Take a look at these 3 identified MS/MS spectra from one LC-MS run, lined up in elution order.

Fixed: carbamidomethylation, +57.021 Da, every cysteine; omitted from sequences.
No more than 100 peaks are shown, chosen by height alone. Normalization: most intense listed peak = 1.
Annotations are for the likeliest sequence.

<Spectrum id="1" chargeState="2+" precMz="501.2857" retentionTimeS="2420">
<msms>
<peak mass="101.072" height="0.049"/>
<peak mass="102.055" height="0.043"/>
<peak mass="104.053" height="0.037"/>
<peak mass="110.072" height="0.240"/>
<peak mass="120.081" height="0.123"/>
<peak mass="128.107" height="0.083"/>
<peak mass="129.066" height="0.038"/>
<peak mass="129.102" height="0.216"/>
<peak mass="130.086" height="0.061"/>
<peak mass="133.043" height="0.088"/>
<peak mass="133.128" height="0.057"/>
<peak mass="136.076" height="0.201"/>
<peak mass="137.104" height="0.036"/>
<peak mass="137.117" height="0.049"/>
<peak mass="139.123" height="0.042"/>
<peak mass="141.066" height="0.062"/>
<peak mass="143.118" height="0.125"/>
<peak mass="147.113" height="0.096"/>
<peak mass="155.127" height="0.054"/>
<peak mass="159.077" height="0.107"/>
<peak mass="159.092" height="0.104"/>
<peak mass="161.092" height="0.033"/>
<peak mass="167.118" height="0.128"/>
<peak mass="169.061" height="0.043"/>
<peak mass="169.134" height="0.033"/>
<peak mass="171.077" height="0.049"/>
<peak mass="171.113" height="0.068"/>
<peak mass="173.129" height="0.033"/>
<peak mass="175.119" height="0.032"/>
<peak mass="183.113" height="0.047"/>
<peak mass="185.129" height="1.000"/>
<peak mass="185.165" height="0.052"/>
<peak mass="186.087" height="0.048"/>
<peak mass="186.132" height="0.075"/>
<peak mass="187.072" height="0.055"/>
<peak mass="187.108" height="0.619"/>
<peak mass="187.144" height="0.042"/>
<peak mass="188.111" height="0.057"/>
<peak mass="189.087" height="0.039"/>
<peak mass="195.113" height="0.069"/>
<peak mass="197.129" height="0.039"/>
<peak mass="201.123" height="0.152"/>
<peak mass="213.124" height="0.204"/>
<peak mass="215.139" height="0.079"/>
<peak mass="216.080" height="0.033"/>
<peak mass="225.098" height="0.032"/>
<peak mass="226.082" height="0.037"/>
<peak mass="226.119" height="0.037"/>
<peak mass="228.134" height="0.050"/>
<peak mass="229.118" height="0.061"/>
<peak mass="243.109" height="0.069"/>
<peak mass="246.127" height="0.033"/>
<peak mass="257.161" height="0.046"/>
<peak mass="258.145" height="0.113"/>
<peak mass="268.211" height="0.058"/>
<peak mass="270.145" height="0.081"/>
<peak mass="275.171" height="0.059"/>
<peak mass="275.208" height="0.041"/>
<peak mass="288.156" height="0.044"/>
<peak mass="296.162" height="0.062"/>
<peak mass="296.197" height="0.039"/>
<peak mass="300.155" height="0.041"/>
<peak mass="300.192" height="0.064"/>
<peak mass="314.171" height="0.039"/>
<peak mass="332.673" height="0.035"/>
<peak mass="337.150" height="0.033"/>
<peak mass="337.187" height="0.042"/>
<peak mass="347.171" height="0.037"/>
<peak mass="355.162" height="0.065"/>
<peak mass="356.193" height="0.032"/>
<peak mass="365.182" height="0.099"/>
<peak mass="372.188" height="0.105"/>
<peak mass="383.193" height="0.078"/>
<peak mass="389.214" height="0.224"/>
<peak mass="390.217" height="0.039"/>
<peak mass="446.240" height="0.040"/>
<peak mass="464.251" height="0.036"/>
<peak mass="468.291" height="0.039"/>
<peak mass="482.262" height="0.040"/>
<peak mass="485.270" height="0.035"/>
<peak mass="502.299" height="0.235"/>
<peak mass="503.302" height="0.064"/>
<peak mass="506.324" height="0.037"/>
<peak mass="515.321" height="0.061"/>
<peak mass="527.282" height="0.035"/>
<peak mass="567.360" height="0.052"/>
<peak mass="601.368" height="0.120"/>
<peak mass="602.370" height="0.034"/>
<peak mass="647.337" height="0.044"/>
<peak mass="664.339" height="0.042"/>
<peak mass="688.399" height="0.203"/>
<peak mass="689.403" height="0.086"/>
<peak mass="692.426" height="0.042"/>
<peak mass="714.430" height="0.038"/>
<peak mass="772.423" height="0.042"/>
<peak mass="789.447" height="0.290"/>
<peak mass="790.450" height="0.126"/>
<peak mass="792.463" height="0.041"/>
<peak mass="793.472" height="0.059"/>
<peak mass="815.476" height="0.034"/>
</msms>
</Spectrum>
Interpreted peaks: immonium Q at 101.072 | y1-H2O at 129.102 | y1-NH3 at 130.086 | y1 at 147.113 | a2 at 185.129 | a2 iso1 at 186.132 | b2-H2O at 195.113 | b2 at 213.124 | y2-H2O at 257.161 | y2-NH3 at 258.145 | int TSV-H2O at 270.145 | y2 at 275.171 | int TSV at 288.156 | b3-H2O at 296.162 | int SVI at 300.192 | b3 at 314.171 | int INQ at 356.193 | y3-NH3 at 372.188 | b4-H2O at 383.193 | y3 at 389.214 | y3 iso1 at 390.217 | b5-H2O at 482.262 | y4-NH3 at 485.270 | y5 at 601.368 | y5 iso1 at 602.370 | y6 at 688.399 | y6 iso1 at 689.403 | y7-NH3 at 772.423 | y7 at 789.447 | y7 iso1 at 790.450
Peptide call: (+42.01)-GLTSVINQK (prob. 0.99)
Error: +1.5 ppm | Source protein: L-lactate dehydrogenase B chain (LDHB, P07195)

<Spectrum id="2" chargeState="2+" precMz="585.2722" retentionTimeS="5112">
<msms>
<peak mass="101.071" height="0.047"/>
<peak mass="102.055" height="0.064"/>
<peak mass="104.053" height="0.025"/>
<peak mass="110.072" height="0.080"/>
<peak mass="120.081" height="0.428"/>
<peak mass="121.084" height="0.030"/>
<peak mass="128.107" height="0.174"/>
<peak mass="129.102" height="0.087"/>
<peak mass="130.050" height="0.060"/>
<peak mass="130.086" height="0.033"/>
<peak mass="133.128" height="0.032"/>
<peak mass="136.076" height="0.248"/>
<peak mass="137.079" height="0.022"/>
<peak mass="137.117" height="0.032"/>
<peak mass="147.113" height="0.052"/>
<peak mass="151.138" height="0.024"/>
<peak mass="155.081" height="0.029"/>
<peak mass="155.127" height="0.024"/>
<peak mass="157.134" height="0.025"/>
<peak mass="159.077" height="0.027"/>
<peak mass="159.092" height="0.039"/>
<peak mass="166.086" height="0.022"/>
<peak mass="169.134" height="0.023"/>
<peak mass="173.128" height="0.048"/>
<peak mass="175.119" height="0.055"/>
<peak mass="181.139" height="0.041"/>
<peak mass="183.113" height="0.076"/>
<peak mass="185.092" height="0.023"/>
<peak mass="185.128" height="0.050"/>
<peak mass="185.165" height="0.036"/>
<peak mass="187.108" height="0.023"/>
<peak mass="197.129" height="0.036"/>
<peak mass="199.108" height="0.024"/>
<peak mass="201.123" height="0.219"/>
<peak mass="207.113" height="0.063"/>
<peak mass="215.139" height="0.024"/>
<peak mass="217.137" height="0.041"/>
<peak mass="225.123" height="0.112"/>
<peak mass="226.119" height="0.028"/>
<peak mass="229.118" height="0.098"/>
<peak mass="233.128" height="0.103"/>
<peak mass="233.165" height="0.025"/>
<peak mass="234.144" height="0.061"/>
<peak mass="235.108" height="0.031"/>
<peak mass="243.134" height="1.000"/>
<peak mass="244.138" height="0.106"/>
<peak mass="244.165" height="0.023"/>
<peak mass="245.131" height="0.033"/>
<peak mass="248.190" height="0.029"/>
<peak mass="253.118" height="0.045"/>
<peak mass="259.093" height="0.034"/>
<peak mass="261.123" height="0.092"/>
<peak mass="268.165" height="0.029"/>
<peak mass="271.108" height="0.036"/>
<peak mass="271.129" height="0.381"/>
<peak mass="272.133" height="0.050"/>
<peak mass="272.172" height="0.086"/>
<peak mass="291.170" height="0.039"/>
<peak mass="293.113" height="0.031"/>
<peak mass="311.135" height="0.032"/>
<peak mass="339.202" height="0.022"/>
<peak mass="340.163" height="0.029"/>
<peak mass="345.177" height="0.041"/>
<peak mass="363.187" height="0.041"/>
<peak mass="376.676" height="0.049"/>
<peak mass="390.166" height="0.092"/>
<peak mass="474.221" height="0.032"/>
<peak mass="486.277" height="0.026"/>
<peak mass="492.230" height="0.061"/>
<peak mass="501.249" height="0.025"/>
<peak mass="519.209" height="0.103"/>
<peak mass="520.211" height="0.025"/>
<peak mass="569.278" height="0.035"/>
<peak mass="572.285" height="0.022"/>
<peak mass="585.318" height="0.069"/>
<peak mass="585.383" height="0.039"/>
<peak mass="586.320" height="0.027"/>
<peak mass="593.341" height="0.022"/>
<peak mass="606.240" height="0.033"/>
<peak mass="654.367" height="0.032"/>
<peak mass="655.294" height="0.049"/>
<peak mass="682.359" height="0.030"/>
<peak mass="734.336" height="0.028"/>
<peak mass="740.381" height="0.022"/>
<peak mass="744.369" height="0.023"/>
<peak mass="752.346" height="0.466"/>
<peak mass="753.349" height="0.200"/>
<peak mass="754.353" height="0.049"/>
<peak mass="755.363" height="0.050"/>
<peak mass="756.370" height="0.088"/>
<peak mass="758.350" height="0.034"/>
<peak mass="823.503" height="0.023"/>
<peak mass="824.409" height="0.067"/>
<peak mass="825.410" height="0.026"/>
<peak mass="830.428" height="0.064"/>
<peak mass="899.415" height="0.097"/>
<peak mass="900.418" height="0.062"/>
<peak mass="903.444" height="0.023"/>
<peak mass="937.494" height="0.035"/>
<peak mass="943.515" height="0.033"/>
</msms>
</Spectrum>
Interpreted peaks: immonium E at 102.055 | immonium F at 120.081 | immonium F iso1 at 121.084 | y1-H2O at 129.102 | a1 at 130.050 | y1-NH3 at 130.086 | immonium Y at 136.076 | immonium Y iso1 at 137.079 | y1 at 147.113 | int PY-CO at 233.128 | y2 at 234.144 | a2 at 243.134 | a2 iso1 at 244.138 | int FP at 245.131 | b2-H2O at 253.118 | int EE at 259.093 | int PY at 261.123 | b2 at 271.129 | b2 iso1 at 272.133 | int YE at 293.113 | y3-H2O at 345.177 | y3 at 363.187 | y6^2 at 376.676 | int PYE at 390.166 | y4-H2O at 474.221 | y4 at 492.230 | int PYEE at 519.209 | int PYEE iso1 at 520.211 | int PYEES at 606.240 | y5 at 655.294 | y6-H2O at 734.336 | y6 at 752.346 | y6 iso1 at 753.349 | y6 iso2 at 754.353 | y7 at 899.415 | y7 iso1 at 900.418
Peptide call: (+42.01)-DLFPYEESK (prob. 0.99)
Error: +0.9 ppm | Source protein: Hepatoma-derived growth factor (HDGF, P51858)

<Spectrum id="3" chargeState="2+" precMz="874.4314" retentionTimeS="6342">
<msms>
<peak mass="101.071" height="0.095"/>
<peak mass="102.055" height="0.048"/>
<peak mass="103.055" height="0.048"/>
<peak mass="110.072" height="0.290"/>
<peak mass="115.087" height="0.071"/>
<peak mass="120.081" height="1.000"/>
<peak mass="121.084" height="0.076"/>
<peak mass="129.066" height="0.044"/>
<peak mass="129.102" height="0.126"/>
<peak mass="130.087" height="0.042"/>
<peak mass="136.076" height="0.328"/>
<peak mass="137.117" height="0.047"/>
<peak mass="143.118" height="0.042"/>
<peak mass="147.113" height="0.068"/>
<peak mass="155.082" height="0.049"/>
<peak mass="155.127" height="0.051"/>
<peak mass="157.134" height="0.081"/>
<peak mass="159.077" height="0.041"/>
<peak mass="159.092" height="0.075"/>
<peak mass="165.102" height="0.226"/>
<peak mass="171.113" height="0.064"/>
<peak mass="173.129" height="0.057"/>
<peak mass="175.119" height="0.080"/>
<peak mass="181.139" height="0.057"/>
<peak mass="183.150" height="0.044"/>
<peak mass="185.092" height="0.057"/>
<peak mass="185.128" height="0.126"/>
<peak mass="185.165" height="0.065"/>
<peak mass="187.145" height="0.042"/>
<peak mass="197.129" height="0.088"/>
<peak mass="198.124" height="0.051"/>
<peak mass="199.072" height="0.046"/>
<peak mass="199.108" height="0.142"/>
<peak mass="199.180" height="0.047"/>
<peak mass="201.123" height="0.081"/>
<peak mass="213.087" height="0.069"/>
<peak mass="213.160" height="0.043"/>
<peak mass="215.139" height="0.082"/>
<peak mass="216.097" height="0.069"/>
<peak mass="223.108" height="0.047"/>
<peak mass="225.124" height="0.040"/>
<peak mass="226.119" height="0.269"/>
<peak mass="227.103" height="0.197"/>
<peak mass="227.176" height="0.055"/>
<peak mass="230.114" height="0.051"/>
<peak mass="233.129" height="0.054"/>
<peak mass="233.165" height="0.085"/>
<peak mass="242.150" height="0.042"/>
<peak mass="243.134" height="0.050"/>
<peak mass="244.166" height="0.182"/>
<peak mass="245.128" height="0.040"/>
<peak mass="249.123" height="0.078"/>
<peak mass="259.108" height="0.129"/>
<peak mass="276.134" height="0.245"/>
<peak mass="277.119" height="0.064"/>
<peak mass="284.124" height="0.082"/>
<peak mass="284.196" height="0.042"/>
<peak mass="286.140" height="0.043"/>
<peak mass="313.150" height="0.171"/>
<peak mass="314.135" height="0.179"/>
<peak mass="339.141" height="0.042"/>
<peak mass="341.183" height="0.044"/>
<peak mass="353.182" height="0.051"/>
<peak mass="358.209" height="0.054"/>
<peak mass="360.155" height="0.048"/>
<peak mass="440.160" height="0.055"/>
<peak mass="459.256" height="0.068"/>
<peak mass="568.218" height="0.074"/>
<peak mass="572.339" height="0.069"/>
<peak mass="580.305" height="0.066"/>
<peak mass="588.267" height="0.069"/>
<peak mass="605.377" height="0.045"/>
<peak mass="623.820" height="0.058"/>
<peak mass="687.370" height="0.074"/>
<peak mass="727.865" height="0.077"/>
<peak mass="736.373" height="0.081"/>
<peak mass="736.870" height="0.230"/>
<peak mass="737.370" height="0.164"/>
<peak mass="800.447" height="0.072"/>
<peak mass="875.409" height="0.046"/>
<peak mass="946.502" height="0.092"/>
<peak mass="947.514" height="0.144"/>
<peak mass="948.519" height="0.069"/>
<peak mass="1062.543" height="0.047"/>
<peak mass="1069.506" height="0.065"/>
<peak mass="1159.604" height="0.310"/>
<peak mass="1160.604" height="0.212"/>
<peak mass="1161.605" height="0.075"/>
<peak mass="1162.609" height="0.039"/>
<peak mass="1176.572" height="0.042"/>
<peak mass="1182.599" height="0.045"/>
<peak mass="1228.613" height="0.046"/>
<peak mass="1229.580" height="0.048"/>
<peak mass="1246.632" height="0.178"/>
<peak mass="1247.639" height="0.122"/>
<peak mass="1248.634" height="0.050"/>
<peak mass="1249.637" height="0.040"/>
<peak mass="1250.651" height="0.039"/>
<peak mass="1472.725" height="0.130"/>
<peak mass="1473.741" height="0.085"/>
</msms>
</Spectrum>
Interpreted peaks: immonium Q at 101.071 | immonium F at 120.081 | immonium F iso1 at 121.084 | y1-H2O at 129.102 | y1-NH3 at 130.087 | y1 at 147.113 | y2 at 244.166 | b2-NH3 at 259.108 | b2 at 276.134 | int TNP at 313.150 | int PQ(+0.98)S at 314.135 | y3-NH3 at 341.183 | y3 at 358.209 | int PDF at 360.155 | y4 at 459.256 | y5 at 572.339 | y10^2 at 580.305 | int PDFLD at 588.267 | y11^2 at 623.820 | y6 at 687.370 | y13-H2O^2 at 727.865 | y13^2 at 736.870 | y13^2 iso1 at 737.370 | y7 at 800.447 | y8 at 947.514 | y8 iso1 at 948.519 | y9 at 1062.543 | y10 at 1159.604 | y10 iso1 at 1160.604 | y10 iso2 at 1161.605 | y10 iso3 at 1162.609 | y11-H2O at 1228.613 | y11 at 1246.632 | y11 iso1 at 1247.639 | y11 iso2 at 1248.634 | y11 iso3 at 1249.637 | y13 at 1472.725 | y13 iso1 at 1473.741
Peptide call: FQPQ(+0.98)SPDFLDITNPK (prob. 0.99)
Error: +1.0 ppm | Source protein: Ubiquitin recognition factor in ER-associated degradation protein 1 (UFD1, Q92890)

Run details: The origin of the sample is Homo sapiens. Enzyme: trypsin. Which fragmentation method? HCD.